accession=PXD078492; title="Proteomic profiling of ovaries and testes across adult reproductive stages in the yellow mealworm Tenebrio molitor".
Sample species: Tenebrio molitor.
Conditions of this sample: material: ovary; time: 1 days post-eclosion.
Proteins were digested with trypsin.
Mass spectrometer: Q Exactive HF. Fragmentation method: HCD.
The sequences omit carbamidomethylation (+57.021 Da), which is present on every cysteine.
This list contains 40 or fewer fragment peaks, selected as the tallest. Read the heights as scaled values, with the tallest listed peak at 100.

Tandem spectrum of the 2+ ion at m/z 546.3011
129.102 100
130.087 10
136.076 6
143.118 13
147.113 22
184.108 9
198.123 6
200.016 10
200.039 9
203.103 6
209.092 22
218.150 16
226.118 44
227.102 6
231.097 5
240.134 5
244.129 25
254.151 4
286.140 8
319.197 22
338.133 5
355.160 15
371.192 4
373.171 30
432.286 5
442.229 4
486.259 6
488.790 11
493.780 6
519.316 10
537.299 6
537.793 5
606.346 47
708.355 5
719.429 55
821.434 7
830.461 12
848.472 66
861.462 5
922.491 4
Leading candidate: DKEISSLTAK
Probability: 99%
Matched intensity: 78%
Bonds covered: 9 of 9
Organism: Tenebrio molitor
Precursor neutral mass: 1090.588 Da
Residues the ladder does not order: none
Ion assignments:
- 147.113: y1
- 218.150: y2
- 319.197: y3
- 432.286: y4
- 519.316: y5
- 606.346: y6
- 719.429: y7
- 848.472: y8
- 488.790: y9++
- 244.129: b2
- 373.171: b3
- 486.259: b4
- 129.102: y1-H2O
- 130.087: y1-NH3
- 830.461: y8-H2O
- 226.118: b2-H2O
- 227.102: b2-NH3
- 355.160: b3-H2O
- 537.299: precursor-H2O++
- 537.793: precursor-NH3++